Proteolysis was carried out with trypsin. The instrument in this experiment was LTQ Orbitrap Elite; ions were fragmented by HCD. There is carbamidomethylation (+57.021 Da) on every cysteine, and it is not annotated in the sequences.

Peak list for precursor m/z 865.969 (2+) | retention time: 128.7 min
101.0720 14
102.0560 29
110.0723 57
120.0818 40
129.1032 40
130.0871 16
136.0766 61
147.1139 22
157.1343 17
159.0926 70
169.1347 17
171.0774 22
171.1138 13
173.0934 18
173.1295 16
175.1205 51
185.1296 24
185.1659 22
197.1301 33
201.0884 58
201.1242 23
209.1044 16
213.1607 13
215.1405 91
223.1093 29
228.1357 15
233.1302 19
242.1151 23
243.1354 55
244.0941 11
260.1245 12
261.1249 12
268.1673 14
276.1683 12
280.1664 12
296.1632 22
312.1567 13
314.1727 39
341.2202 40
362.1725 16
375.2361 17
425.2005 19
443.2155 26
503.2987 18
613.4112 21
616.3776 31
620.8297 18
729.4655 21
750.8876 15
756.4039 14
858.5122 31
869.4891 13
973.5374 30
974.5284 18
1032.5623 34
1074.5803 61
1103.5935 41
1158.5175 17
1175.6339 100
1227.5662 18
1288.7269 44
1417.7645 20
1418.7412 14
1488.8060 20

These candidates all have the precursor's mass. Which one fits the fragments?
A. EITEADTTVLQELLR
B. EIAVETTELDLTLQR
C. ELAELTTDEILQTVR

ELAELTTDEILQTVR, option C. Matches among the b and y ions: 3 for A, 6 for B and 15 for C.

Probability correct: 99%
Identified fragments: Q immonium at 101.0720, a1 at 102.0560, int LA-CO at 157.1343, int AE-CO at 173.0934, int TV-CO at 173.1295, y1 at 175.1205, int LA at 185.1296, int AE at 201.0884, int TV at 201.1242, a2 at 215.1405, b2 at 243.1354, b3-H2O at 296.1632, b3 at 314.1727, y3 at 375.2361, b4-H2O at 425.2005, b4 at 443.2155, y4 at 503.2987, y5 at 616.3776, y6 at 729.4655, y7 at 858.5122, y8 at 973.5374, y9 at 1074.5803, y10 at 1175.6339, y11 at 1288.7269, y12 at 1417.7645, y13 at 1488.8060